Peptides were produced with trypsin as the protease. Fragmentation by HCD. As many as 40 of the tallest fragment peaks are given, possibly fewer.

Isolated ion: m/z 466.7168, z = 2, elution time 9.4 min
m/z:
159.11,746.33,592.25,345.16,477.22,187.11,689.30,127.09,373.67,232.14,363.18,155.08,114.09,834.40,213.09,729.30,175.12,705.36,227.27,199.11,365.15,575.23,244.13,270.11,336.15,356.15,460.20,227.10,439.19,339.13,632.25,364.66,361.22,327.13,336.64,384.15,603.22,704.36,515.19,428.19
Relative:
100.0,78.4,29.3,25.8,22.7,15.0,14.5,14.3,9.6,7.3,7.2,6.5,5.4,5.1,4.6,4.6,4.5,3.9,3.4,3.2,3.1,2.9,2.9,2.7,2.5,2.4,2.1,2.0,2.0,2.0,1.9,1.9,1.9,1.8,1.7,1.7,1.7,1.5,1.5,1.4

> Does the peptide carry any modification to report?
Nope.

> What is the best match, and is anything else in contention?
SVGPDNMGR
Conf.: high, 99%
Also possible: none close

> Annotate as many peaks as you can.
127.09 = internal GP-CO; 155.08 = internal GP; 159.11 = a2; 175.12 = y1; 187.11 = b2; 213.09 = internal PD; 232.14 = y2; 244.13 = b3; 270.11 = internal GPD; 327.13 = internal PDN; 336.15 = y6-H2O++; 336.64 = y6-NH3++; 345.16 = y6++; 363.18 = y3; 364.66 = y7-H2O++; 365.15 = y7-NH3++; 373.67 = y7++; 384.15 = internal GPDN; 460.20 = y4-NH3; 477.22 = y4; 515.19 = internal PDNMG; 575.23 = y5-NH3; 592.25 = y5; 689.30 = y6; 729.30 = y7-NH3; 746.33 = y7

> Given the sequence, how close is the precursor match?
The expected m/z is 466.7164, making the error +0.9 ppm.